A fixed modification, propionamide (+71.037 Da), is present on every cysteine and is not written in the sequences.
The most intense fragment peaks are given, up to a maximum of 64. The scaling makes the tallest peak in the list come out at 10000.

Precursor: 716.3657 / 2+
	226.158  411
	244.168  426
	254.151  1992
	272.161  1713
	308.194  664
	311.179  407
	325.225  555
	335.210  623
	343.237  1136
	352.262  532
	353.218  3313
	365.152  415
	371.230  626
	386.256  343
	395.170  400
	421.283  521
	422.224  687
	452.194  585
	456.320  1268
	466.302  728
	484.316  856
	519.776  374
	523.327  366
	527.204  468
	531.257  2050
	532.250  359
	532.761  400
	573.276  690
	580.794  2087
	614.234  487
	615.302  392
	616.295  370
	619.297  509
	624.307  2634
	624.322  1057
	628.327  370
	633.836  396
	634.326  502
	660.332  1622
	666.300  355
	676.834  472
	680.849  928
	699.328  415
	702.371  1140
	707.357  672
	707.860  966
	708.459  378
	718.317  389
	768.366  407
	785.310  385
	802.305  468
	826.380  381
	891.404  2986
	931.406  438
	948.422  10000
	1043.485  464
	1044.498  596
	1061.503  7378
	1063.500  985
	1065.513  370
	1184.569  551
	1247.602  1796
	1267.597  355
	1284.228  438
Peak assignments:
  422.224 y4
  660.332 y6
  891.404 y8
  948.422 y9
  1061.503 y10
  531.257 y10++
  580.794 y11++
  1247.602 y12
  624.307 y12++
  680.849 y13++
  272.161 b3
  371.230 b4
  484.316 b5
  1184.569 b12
  931.406 y9-NH3
  1043.485 y10-H2O
  615.302 y12-H2O++
  254.151 b3-H2O
  353.218 b4-H2O
  466.302 b5-H2O
  523.327 b6-H2O
  1267.597 b13-H2O
  244.168 a3
  343.237 a4
  456.320 a5
  707.357 precursor-H2O++
  707.860 precursor-NH3++
Sequence: ALSVLGCGHTSSTK [very high]
Modifications: only the fixed ones; Elemental formula: C59H102N18O21S; Matched intensity: 72%; Cleavages seen: 9 of 13; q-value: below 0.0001; From protein: E3 ubiquitin-protein ligase UBR4 (UBR4, Q5T4S7); Stretches of unproven order: C7-G8, H9-T10, T13-K14

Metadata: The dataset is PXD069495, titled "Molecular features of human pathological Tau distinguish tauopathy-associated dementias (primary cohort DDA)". Taxonomy: Homo sapiens. Sample conditions: material: cerebral cortex; clinical group: chronic traumatic encephalopathy; extract: sarkosyl-insoluble fraction. Peptides were generated by digestion with trypsin. Mass spectrometer: timsTOF Pro.